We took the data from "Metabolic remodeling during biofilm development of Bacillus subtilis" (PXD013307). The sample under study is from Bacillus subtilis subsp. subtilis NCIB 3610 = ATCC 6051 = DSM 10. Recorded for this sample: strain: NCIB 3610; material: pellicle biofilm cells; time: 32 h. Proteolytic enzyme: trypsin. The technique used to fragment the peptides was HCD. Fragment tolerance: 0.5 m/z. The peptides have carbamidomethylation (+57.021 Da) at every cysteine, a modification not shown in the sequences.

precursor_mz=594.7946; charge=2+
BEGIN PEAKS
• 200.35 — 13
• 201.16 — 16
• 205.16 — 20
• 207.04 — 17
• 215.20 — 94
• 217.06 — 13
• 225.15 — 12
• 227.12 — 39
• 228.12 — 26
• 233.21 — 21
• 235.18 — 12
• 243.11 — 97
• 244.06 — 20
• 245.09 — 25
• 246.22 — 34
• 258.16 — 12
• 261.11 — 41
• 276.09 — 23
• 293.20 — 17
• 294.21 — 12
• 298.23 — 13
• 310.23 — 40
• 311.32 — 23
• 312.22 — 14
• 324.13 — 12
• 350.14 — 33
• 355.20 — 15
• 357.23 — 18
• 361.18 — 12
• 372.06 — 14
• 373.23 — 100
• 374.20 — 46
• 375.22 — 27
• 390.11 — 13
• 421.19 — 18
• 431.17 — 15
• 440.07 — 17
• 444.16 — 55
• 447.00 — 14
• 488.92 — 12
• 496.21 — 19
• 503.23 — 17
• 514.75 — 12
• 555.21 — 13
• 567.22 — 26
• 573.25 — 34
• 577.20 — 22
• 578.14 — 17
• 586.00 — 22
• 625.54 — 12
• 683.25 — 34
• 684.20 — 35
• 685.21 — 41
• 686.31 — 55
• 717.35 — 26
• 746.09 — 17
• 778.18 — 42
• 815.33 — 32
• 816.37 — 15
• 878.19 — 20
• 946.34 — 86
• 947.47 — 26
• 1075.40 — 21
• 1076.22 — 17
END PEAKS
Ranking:
1) IEMEIEAPEK (near certain, 99%)
Error: +0.2 ppm
Cleavages seen: 8 of 9
Protein match: Dihydrolipoyllysine-residue acetyltransferase component of acetoin cleaving system (acoC, O31550)
Protein positions: 44-53
Measured neutral mass: 1187.575 Da
Stretches of unproven order: E9-K10
Fragment matches:
* 215.20 = a2
* 225.15 = b2-H2O
* 243.11 = b2
* 276.09 = y2
* 373.23 = y3
* 444.16 = y4
* 503.23 = b4
* 555.21 = y5-H2O
* 573.25 = y5
* 586.00 = precursor-H2O++
* 686.31 = y6
* 815.33 = y7
* 946.34 = y8
* 947.47 = y8 M+1
* 1075.40 = y9
* 1076.22 = y9 M+1